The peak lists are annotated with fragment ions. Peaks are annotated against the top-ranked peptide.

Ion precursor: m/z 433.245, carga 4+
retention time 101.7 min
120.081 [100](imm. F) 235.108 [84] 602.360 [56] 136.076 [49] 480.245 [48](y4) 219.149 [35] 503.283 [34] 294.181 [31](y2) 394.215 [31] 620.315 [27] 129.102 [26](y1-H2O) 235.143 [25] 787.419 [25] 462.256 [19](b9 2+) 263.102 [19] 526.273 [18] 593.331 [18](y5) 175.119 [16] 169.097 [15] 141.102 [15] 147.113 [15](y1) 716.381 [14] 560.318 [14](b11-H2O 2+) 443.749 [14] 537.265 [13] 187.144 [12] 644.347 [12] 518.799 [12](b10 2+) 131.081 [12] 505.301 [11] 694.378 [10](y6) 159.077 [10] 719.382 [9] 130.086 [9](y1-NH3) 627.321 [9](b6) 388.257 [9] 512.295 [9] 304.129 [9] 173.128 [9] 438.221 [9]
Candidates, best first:
#1 (+57.02)-KGQAGQKPALTIGEFK	outside chance
#2 K(+57.02)GQAGQKPALTIGEFK	outside chance
Observed mass: 1728.951 Da

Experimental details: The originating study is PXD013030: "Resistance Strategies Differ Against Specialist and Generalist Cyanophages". The protease used was trypsin. Run on Q Exactive, fragmented with HCD.